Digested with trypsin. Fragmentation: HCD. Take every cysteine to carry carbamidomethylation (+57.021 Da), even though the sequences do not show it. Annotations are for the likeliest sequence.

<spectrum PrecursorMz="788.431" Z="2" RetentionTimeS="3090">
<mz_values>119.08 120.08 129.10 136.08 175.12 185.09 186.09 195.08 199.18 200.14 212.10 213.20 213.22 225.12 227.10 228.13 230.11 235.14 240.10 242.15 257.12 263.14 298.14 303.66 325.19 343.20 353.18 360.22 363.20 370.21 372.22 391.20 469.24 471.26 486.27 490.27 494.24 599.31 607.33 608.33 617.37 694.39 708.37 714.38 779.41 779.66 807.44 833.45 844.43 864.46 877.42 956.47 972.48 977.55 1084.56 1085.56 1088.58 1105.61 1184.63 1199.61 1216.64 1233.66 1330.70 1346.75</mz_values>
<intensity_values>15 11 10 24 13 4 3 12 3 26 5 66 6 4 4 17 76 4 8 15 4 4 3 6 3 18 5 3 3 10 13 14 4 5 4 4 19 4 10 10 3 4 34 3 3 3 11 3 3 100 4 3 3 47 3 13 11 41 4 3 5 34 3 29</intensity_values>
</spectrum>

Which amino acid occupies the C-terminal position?
R, that is, arginine.

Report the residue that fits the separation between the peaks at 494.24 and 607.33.
The separation is 113.09, consistent with leucine or isoleucine (L/I) at residue mass 113.08.

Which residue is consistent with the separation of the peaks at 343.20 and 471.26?
The spacing comes out at 128.06. That corresponds to glutamine (Q), residue mass 128.06.

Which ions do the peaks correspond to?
{"864.46": "y8", "230.11": "b2", "977.55": "y9", "1105.61": "y10", "708.37": "y6", "1233.66": "y11", "1346.75": "y12", "494.24": "y4", "343.20": "b3", "242.15": "internal-QL", "175.12": "y1", "1088.58": "y10-NH3", "807.44": "y7", "608.33": "y11-H2O(2+)", "370.21": "internal-QLQ", "607.33": "y5", "1216.64": "y11-NH3", "471.26": "b4", "212.10": "b2-H2O", "257.12": "internal-QQ", "694.39": "b6-H2O", "599.31": "b5", "325.19": "b3-H2O"}

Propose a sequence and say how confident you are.
TQLQQLGVTLSMTR
How sure: 99%
Also possible: none

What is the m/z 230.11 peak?
mz=230.11; ion=b2; description=the first 2 residues (TQ), charge 1+

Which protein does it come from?
Nucleoporin p54 (NUP54, Q7Z3B4, Homo sapiens), residues 272 to 285.